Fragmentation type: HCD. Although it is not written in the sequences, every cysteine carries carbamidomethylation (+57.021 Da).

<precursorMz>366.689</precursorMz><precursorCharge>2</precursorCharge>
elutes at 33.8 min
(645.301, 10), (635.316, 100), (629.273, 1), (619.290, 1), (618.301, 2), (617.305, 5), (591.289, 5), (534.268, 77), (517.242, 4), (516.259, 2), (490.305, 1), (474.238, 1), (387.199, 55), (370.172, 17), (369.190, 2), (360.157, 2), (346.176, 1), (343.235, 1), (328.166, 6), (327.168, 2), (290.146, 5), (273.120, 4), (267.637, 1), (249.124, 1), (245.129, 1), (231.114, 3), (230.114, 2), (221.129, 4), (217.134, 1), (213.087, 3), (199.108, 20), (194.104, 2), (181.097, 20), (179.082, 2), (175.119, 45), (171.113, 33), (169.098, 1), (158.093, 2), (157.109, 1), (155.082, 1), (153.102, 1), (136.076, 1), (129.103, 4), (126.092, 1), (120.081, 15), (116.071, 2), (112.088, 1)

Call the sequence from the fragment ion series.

The neutral mass is 731.363 Da for the 2+ precursor at m/z 366.689.

y fragments, read from the C-terminus, starting with one water and one proton (19.018):
y1 175.119: +156.101 = R
y2 290.146: +115.027 = D
y3 387.199: +97.053 = P
y4 534.268: +147.069 = F
y5 635.316: +101.048 = T
Gap from the last y ion to MH+: 97.05 = P

b ladder (N-terminus first), start = proton (1.007):
b2 199.108: +198.101 = tentatively P + T, order unknown
b3 346.176: +147.068 = F
Delta mass, final b ion to full peptide (MH+ minus water): 368.18 = a gap (residues unknown)

Spectrum assigned to PTFPDR (calc. 731.360 Da).

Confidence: high
Peaks accounted for: 635.316 (y5) | 534.268 (y4) | 387.199 (y3) | 175.119 (y1) | 171.113 (a2) | 199.108 (b2) | 181.097 (b2-H2O) | 370.172 (y3-NH3) | 120.081 (immonium F) | 328.166 (b3-H2O) | 290.146 (y2) | 617.305 (y5-H2O) | 517.242 (y4-NH3) | 273.120 (y2-NH3) | 221.129 (internal TF-CO) | 213.087 (internal PD) | 231.114 (internal TF-H2O) | 158.093 (y1-NH3) | 360.157 (internal FPD) | 516.259 (y4-H2O) | 369.190 (y3-H2O) | 157.109 (y1-H2O) | 249.124 (internal TF) | 346.176 (b3) | 245.129 (internal FP) | 112.088 (immonium R-NH3) | 217.134 (internal FP-CO) | 267.637 (y4++)